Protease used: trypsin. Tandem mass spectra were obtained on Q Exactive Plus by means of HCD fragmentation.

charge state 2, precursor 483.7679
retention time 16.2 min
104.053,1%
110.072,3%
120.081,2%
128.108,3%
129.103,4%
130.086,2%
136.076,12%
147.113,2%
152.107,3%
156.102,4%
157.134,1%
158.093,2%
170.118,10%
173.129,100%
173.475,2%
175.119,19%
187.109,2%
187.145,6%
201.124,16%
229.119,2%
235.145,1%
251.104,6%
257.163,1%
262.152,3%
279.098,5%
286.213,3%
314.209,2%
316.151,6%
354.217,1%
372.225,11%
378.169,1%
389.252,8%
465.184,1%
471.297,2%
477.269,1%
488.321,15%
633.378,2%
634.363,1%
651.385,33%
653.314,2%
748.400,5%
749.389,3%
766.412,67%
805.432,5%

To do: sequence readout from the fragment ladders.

The neutral mass of the precursor (m/z 483.7679, 2+) is 965.521 Da.

We read the y series from the C-terminus, starting from water plus a proton (19.018):
y1 175.119: +156.101 = R
y ion 389.252: +214.133 = a gap that may be L/I + T (this step gives no order)
y ion 488.321: +99.069 = V
y ion 651.385: +163.064 = Y
y ion 766.412: +115.027 = D
From the last y ion up to MH+: 200.12 = a gap that may be L/I + S, or T + V (this step gives no order)

For the b series, read from the N-terminus and start from a proton (1.007):
b2 201.124: +200.117 = a gap that may be L/I + S, or T + V (this step gives no order)
b3 316.151: +115.027 = D

Result: {200.117}DYV{214.133}R, incomplete where a mass is shown.

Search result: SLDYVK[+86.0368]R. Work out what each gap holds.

SL weighs 200.116, for the gap of 200.117.
K[+86.0368] weighs 214.132, for the gap of 214.133.
The whole peptide comes to 965.518 Da, against 965.521 measured.

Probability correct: 90%
Assignments: immonium Y at 136.076, y1-NH3+ at 158.093, a2+ at 173.129, y1+ at 175.119, b2+ at 201.124, LD internal at 229.119, DY-CO internal at 251.104, DY internal at 279.098, VK[+86.0368]-CO internal at 286.213, VK[+86.0368] internal at 314.209, b3+ at 316.151, y2-NH3+ at 372.225, DYV internal at 378.169, y2+ at 389.252, y3-NH3+ at 471.297, YVK[+86.0368] internal at 477.269, y3+ at 488.321, y4-H2O+ at 633.378, y4-NH3+ at 634.363, y4+ at 651.385, y5-H2O+ at 748.400, y5-NH3+ at 749.389, y5+ at 766.412